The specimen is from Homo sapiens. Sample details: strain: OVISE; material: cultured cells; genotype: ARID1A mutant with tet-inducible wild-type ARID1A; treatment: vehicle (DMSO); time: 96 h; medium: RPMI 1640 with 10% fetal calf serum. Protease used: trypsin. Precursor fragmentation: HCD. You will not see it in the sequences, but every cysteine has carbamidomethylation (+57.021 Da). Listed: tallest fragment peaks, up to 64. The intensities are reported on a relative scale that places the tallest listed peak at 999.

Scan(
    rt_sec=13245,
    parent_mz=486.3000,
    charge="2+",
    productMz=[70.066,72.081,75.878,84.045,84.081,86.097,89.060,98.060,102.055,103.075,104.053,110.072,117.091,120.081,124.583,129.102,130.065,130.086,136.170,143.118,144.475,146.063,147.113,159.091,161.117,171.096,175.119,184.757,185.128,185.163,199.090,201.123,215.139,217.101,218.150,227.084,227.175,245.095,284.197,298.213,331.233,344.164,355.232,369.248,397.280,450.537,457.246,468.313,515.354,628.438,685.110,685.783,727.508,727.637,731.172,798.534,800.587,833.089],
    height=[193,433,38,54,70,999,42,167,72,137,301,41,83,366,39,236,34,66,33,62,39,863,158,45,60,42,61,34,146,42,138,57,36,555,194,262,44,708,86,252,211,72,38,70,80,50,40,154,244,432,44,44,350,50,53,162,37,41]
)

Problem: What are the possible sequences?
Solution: [Acetyl]-MAVLALLAK
ID confidence: confident
Also possible: none close

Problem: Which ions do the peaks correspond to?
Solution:
ion	m/z
y1	147.113
y2	218.150
y3	331.233
y5	515.354
y6	628.438
y7	727.508
b2	245.095
b3	344.164
b4	457.246
y1-H2O	129.102
y1-NH3	130.086
y2-NH3	201.123
b2-H2O	227.084
a1	146.063
a2	217.101
int. LA	185.128
int. LL	227.175
int. AVL	284.197
int. LAL	298.213
int. AVLA	355.232
int. ALLA	369.248
int. VLAL	397.280
immonium V	72.081
immonium K-NH3	84.081
immonium L/I	86.097
immonium M	104.053

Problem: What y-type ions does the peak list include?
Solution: y1, y2, y3, y5, y6 and y7.

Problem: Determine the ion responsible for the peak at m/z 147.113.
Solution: m/z: 147.113 | Ion: y1 | Description: the last residue (K), charge 1+

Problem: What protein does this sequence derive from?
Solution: DNA-dependent protein kinase catalytic subunit (PRKDC, P78527), residues 1643 to 1651.